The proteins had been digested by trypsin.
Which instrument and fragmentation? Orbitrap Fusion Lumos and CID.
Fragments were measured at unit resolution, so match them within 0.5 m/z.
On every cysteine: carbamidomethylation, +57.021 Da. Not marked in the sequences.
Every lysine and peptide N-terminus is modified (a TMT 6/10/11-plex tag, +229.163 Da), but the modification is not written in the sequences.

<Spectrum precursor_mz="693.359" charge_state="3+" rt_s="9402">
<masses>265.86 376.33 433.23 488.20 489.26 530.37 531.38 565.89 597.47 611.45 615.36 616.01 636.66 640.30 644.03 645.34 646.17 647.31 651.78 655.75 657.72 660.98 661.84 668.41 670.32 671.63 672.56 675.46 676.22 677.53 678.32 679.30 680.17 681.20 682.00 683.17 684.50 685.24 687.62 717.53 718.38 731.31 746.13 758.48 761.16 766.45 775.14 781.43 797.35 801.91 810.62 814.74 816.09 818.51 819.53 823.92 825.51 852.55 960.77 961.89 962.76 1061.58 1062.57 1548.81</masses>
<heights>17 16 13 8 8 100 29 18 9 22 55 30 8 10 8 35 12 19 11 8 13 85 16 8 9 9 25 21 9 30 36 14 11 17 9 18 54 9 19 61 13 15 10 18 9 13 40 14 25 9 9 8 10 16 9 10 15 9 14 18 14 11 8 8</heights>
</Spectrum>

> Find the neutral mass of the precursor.
Subtract 1.00728 from the m/z and multiply the result by 3: 2077.055 Da.

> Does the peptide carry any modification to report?
No modifications to list.

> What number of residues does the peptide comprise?
14 residues in total.

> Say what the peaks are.
y1 +K 376.33
y2 +G 433.23
y3 +P 530.37
y3^2+ 265.86
y4 +D 645.34
y5 +L 758.48
b5 818.51
b7 +NE 1061.58
b8^2+ +C 611.45
b9^2+ +V 660.98
b10^2+ +L 717.53
b11 +D 1548.81
b11^2+ 775.14
y10-H2O^2+ 678.32
b9-H2O^2+ 651.78
y4 13C 646.17
b5 13C 819.53
b7 13C 1062.57

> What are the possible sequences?
TCVDINECVLDPGK
Estimated confidence: almost certain, 99%
Other contenders: n/a

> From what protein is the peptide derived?
Fibrillin-1 (Fbn1, A6HPX0), residues 1971 to 1984.

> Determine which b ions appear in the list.
b5, b7, b8, b9, b10 and b11.